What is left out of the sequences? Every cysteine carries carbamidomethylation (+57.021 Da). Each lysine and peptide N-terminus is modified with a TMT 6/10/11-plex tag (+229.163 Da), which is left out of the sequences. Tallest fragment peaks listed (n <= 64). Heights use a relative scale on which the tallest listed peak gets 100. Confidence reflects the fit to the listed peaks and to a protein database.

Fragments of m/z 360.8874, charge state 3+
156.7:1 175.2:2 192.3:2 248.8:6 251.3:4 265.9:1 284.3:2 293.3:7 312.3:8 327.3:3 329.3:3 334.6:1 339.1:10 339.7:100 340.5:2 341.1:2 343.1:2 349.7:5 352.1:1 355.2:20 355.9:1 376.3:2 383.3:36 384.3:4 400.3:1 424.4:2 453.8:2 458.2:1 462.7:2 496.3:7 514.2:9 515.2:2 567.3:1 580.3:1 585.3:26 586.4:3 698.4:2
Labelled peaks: [(175.2, "y1 +R"), (312.3, "y2 +H"), (383.3, "y3 +A"), (192.3, "y3(2+)"), (248.8, "y4(2+) +L"), (329.3, "b1 +V"), (514.2, "b3 +AN"), (585.3, "b4 +A"), (293.3, "b4(2+)"), (349.7, "b5(2+) +L"), (355.2, "prec-H2O(3+)"), (384.3, "y3+i"), (515.2, "b3+i"), (586.4, "b4+i")]
Likeliest peptide: VANALAHR - secure
Mods: only the fixed ones | Calculated monoisotopic mass: 1079.6403 Da | Precursor mass error: +0.1 ppm | Explained intensity: 47% | Precursor neutral mass: 1079.640 Da | Peptide ends: one end was not made by the enzyme

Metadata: Organism of origin: Mus musculus. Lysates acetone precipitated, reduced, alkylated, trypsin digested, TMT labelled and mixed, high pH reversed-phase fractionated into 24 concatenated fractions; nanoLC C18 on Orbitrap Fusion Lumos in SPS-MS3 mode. Protease: trypsin. Spectra were acquired by CID fragmentation. Expect fragment mass errors of up to 0.5 m/z.